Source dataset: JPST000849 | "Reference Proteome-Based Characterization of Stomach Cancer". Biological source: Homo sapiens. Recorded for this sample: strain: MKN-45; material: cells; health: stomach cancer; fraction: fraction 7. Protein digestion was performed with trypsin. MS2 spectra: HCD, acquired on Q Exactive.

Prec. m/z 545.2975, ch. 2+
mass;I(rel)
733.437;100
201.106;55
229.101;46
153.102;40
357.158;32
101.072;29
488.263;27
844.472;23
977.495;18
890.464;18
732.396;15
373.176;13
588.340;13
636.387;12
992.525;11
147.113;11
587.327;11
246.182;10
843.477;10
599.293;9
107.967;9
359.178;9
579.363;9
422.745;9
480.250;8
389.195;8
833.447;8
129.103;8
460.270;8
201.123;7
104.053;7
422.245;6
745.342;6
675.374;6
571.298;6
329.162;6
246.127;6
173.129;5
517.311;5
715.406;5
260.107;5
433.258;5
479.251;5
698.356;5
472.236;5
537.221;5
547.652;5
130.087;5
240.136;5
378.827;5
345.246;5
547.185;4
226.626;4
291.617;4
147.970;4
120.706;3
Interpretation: PMQPGPHVVK [99%]
Elemental formula: C49H80N14O12S
Monoisotopic mass: 1088.5801 Da
Protein: Filamin-B (FLNB, O75369)
Observed mass: 1088.580 Da
Residues the ladder does not order: P6-H7
Assignments:
| m/z | ion |
|---|---|
| 101.072 | imm Q |
| 104.053 | imm M |
| 129.103 | y1-H2O |
| 130.087 | y1-NH3 |
| 147.113 | y1 |
| 201.106 | a2 |
| 229.101 | b2 |
| 246.182 | y2 |
| 260.107 | internal MQ |
| 329.162 | a3 |
| 345.246 | y3 |
| 357.158 | b3 |
| 373.176 | b7 2+ |
| 389.195 | internal PGPH |
| 422.745 | y8-NH3 2+ |
| 433.258 | internal PHVV |
| 472.236 | b9 2+ |
| 488.263 | y9-NH3 2+ |
| 579.363 | y5 |
| 587.327 | internal PGPHVV |
| 636.387 | y6 |
| 733.437 | y7 |
| 745.342 | b7 |
| 844.472 | y8-NH3 |
| 992.525 | y9 |